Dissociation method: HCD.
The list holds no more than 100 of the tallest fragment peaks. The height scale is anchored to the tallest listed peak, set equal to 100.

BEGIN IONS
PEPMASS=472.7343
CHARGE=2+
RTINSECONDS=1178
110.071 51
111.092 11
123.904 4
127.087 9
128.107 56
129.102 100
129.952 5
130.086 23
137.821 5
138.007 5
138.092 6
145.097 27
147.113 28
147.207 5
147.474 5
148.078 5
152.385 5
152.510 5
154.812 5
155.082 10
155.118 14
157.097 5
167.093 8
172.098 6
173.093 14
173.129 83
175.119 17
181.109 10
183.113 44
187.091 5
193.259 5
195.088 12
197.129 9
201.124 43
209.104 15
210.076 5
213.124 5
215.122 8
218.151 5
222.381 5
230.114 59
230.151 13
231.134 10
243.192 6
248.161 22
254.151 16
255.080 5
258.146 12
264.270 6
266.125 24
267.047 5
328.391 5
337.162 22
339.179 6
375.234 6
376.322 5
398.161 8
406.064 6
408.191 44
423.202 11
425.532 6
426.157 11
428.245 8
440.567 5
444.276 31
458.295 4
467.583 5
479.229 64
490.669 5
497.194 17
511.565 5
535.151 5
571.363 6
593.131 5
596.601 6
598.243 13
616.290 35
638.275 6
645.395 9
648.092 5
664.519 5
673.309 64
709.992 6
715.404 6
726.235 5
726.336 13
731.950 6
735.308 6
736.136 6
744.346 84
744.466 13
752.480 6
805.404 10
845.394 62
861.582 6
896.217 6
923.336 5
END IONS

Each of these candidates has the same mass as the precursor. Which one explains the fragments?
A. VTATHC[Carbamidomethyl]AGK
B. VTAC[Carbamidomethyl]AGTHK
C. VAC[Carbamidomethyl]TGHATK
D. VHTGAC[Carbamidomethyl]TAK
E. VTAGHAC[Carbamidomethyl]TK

E.

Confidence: 99%
What each peak is: H immonium 110.071 | y1-H2O 129.102 | y1-NH3 130.086 | internal TA-CO 145.097 | y1 147.113 | internal TA-H2O 155.082 | internal GH-CO 167.093 | internal TA 173.093 | a2 173.129 | internal HA-CO 181.109 | b2-H2O 183.113 | internal GH 195.088 | b2 201.124 | internal HA 209.104 | internal TAG 230.114 | y2-H2O 230.151 | y2-NH3 231.134 | y2 248.161 | b3-H2O 254.151 | internal AGH 266.125 | y6++ 337.162 | y3 408.191 | y8++ 423.202 | internal GHAC[Carbamidomethyl] 426.157 | y4 479.229 | y5 616.290 | y6 673.309 | y7-H2O 726.336 | y7 744.346 | y8 845.394